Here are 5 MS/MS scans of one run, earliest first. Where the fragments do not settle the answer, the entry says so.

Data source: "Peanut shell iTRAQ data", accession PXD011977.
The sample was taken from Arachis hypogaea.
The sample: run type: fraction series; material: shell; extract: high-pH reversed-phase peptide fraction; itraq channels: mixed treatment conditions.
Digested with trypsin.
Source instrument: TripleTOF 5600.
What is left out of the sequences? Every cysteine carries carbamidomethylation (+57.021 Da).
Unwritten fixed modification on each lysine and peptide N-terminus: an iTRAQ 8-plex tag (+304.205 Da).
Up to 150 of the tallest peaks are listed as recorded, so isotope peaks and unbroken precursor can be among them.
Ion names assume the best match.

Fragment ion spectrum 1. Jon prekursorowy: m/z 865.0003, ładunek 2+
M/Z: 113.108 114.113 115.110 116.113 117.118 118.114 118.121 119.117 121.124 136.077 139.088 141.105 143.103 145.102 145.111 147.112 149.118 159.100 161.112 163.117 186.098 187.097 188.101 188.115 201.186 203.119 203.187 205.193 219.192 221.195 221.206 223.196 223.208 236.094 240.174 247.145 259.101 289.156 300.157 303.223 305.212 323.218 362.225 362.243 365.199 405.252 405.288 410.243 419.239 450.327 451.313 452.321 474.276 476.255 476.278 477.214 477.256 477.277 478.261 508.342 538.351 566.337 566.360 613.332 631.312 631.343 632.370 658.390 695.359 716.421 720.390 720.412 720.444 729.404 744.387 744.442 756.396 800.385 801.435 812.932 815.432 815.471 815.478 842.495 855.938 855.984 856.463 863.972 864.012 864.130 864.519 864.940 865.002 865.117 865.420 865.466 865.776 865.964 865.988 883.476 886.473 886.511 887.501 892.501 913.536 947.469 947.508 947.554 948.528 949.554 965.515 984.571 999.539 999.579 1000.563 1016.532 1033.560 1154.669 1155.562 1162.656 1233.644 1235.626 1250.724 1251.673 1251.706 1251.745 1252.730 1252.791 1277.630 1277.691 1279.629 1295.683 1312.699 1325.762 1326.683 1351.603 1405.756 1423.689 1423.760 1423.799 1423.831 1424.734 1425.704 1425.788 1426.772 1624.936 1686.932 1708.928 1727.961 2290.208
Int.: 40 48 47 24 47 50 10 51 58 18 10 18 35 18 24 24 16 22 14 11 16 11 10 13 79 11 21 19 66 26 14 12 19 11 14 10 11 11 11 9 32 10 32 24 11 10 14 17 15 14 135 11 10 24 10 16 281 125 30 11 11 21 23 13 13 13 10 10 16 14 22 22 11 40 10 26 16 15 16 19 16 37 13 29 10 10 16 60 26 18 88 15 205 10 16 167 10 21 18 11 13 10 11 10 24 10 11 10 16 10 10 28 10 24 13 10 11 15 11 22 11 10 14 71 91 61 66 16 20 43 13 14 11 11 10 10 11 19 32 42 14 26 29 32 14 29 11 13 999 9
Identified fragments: y1 +K (451.313) | y2 +D (566.337) | y3 +Y (729.404) | y4 +L (842.495) | y5 +A (913.536) | y6 +A (984.571) | y8 +GI (1154.669) | y9 +P (1251.706) | b2 +GD (477.256) | b4 +PG (631.343) | b6 +IA (815.471) | b7 +A (886.511) | b8 +L (999.579) | b9 +Y (1162.656) | b10 +D (1277.691) | b4-H2O (613.332) | prec-NH3^2 (855.984) | internal-PGIAA (410.243) | Imm-Y (136.077) | whole tag (305.212) | tag reporter (113.108) | tag reporter (114.113) | tag reporter (115.110) | tag reporter (116.113) | tag reporter (117.118) | tag reporter (118.114) | tag reporter (118.121) | tag reporter (119.117) | y1 M+1 (452.321) | b2 M+1 (478.261)
Best hit: GDPGIAALYDK with an M+1 precursor - 0.99
Modified residues: only the fixed ones
Calculated mass: 1726.9715 Da

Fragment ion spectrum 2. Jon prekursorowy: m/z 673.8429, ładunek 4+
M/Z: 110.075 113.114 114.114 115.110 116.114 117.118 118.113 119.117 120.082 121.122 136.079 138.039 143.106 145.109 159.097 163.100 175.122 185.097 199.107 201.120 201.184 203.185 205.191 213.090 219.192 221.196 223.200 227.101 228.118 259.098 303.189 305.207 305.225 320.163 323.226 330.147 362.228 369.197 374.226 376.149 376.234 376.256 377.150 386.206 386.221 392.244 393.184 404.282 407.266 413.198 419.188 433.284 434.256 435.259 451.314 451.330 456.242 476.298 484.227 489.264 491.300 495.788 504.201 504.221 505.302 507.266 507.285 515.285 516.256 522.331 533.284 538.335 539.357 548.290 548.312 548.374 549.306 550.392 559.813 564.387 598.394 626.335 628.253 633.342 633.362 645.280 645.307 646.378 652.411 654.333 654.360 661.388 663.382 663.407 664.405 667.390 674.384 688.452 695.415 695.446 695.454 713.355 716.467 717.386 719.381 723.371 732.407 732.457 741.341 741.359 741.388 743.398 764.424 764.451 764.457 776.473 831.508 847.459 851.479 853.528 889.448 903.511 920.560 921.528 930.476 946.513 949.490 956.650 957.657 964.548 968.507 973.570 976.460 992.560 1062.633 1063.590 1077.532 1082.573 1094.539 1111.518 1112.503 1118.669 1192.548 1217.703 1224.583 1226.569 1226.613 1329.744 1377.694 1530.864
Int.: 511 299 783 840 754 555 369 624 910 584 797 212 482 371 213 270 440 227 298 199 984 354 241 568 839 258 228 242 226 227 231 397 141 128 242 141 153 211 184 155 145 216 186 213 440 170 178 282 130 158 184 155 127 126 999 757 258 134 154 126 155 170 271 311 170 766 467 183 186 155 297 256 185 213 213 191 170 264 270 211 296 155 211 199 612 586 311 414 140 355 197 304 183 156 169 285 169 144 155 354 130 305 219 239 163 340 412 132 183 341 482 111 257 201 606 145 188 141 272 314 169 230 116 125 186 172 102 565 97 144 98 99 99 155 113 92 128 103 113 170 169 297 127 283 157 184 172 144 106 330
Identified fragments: y1 +K (451.314) | y3 +ES (667.390) | y4 +P (764.451) | y5 +S (851.479) | y6 +I (964.548) | b1 +S (392.244) | b2 +D (507.266) | b3 +F (654.333) | b4 +S (741.359) | b8 (1111.518) | b9 +L (1224.583) | b2-H2O (489.264) | b4-H2O (723.371) | a3 (626.335) | tag reporter (113.114) | tag reporter (114.114) | tag reporter (115.110) | tag reporter (116.114) | tag reporter (117.118) | tag reporter (118.113) | tag reporter (119.117) | tag reporter (121.122)
Best hit: SDFSPESGLPDYQISPESK with an M+1 precursor - 0.75; alternatively SDFSPESGLPDYQ(+0.98)ISPESK - 0.15
A deamidated peptide is hard to tell from a heavier isotope of the unmodified one.

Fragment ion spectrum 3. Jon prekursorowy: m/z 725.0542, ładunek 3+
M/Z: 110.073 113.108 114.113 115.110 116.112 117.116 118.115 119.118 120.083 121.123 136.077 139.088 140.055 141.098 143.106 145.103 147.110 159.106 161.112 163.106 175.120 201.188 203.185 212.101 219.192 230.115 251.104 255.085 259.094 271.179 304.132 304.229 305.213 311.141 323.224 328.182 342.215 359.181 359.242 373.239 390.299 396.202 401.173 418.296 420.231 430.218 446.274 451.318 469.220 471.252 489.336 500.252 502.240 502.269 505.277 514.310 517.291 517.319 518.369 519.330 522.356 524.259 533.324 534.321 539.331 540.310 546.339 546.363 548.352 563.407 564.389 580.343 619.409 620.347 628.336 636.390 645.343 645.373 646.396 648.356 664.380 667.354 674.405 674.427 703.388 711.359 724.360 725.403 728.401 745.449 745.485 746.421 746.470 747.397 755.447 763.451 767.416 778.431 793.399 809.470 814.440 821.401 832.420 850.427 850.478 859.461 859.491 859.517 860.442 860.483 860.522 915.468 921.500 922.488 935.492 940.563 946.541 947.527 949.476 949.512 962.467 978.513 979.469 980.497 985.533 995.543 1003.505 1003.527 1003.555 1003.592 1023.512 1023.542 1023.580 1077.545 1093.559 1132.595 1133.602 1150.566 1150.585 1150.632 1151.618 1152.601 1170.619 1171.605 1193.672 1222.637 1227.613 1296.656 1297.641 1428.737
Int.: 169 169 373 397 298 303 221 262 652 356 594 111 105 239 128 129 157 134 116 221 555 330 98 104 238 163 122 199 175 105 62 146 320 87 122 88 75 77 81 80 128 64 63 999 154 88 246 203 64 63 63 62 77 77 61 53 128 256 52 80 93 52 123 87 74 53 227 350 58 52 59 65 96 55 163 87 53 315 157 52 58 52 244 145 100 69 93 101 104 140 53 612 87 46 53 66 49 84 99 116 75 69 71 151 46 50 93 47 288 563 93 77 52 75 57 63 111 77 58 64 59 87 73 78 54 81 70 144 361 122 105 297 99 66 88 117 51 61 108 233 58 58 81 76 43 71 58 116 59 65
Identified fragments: y1 +R (175.120) | y3 +AI (359.242) | y4 +S (446.274) | y5 +A (517.319) | y6 +Q (645.373) | y7 +T (746.421) | y8 +L (859.491) | y9 +S (946.541) | y10 +G (1003.555) | y11 +F (1150.632) | y13 +N(+0.98)Y (1428.737) | b1 +I (418.296) | b2 +Q (546.363) | b3 +Q (674.405) | b4 +A (745.449) | b5 +N(+0.98) (860.483) | b6 +Y (1023.542) | b7 +F (1170.619) | y2-NH3 (271.179) | y3-NH3 (342.215) | y6-NH3 (628.336) | y7-H2O (728.401) | y10-H2O (985.533) | y11-H2O (1132.595) | y12-H2O^2 (648.356) | b7-H2O (1152.601) | b9-H2O (1296.656) | b9-NH3 (1297.641) | a1 (390.299) | a2 (518.369) | internal-TQ (230.115) | internal-YF (311.141) | Imm-Y (136.077) | whole tag (305.213) | tag reporter (113.108) | tag reporter (114.113) | tag reporter (115.110) | tag reporter (116.112) | tag reporter (117.116) | tag reporter (118.115) | tag reporter (119.118) | y11-H2O M+1 (1133.602)
Best hit: IQQAN(+0.98)YFGSLTQASAIR - 0.99
Modified residues: deamidation on N5
Calculated mass: 2172.1482 Da

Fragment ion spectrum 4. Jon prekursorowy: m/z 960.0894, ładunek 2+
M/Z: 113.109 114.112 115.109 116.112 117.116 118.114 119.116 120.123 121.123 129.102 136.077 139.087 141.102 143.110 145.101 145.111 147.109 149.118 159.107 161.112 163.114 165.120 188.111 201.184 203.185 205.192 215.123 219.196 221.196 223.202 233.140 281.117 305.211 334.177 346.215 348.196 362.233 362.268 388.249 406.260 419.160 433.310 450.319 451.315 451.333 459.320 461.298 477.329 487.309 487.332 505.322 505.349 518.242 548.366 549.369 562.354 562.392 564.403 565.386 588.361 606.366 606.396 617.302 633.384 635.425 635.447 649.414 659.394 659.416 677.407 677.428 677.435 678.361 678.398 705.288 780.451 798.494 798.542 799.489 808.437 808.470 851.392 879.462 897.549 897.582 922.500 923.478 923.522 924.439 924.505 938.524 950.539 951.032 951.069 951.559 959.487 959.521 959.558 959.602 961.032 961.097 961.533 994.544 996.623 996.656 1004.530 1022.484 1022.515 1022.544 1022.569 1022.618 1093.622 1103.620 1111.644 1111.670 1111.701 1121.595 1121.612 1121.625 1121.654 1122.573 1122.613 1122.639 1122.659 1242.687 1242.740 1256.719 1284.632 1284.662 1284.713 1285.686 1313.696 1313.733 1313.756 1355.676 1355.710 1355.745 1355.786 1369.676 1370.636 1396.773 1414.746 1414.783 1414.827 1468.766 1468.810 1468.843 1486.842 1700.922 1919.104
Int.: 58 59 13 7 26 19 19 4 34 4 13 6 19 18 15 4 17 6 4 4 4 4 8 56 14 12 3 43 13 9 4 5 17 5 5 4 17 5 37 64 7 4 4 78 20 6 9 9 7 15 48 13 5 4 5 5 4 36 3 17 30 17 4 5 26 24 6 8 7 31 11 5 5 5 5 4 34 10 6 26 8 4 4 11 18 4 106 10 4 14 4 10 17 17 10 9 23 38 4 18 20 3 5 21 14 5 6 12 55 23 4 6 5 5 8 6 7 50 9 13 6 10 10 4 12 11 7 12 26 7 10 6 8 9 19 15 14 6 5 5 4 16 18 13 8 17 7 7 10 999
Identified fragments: y1 +K (451.315) | y2 +L (564.403) | y3 +A (635.447) | y4 +Y (798.494) | y5 +V (897.582) | y6 +V (996.623) | y8 +M(+15.99)V (1242.740) | y9 +A (1313.756) | y10 +T (1414.827) | b1 +T (406.260) | b2 +V (505.322) | b3 +T (606.366) | b4 +A (677.407) | b6 +M(+15.99)V (923.522) | b7 +V (1022.569) | b8 +V (1121.654) | b9 +Y (1284.713) | b10 +A (1355.745) | b11 +L (1468.810) | b2-H2O (487.309) | b3-H2O (588.361) | b4-H2O (659.394) | b8-H2O (1103.620) | a2 (477.329) | a4 (649.414) | a9 (1256.719) | prec-H2O^2 (951.069) | prec-NH3^2 (951.559) | Imm-Y (136.077) | whole tag (305.211) | tag reporter (113.109) | tag reporter (114.112) | tag reporter (115.109) | tag reporter (116.112) | tag reporter (117.116) | tag reporter (118.114) | tag reporter (119.116)
Best hit: TVTAM(+15.99)VVVYALK - 0.75; alternatively another sequence or form - 0.25

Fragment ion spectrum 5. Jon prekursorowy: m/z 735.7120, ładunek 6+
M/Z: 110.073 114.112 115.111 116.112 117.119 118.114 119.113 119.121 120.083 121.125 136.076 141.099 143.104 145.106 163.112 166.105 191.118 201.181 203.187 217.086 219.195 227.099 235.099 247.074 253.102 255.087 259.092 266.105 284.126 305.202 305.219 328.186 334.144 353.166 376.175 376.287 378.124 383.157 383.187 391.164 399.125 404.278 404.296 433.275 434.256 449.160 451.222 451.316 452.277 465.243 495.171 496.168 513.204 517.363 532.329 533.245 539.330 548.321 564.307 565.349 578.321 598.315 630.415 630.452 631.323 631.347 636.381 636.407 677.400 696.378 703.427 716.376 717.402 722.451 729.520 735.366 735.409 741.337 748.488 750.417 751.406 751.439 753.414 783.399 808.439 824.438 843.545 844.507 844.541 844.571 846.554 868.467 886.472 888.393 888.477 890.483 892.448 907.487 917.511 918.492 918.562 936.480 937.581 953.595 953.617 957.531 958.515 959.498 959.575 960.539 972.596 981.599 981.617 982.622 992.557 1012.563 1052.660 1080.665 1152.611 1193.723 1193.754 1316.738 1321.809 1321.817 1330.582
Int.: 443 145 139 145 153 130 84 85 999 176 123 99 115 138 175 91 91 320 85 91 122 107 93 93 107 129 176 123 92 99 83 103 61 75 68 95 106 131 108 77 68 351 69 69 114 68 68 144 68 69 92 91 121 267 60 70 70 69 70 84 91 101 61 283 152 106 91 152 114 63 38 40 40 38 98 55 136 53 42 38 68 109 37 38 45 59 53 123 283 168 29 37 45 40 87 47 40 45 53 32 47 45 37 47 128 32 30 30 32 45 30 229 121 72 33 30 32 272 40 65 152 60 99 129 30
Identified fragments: y1 +K (451.316) | y4 +AGG (636.407) | y5 +N(+0.98) (751.439) | y6 +H (888.477) | y10 (1316.738) | b1 +V (404.278) | b2 +I (517.363) | b3 +I (630.452) | b4 +V (729.520) | b5 +D (844.541) | b6 +H (981.599) | b7 +V (1080.665) | b8 +L (1193.754) | b9 +Q (1321.817) | b14^2 (917.511) | a1 (376.287) | internal-PEG (284.126) | internal-IVD (328.186) | internal-IVDH (465.243) | Imm-H (110.073) | tag reporter (114.112) | tag reporter (115.111) | tag reporter (116.112) | tag reporter (117.119) | tag reporter (118.114) | tag reporter (119.113) | tag reporter (119.121)
Best hit: VIIVDHVLQPEGNDLFDDTGFAFDMMLLAHN(+0.98)AGGK - 0.85; alternatively another sequence or form - 0.15
Modified residues: deamidation on N31
Calculated mass: 4408.2333 Da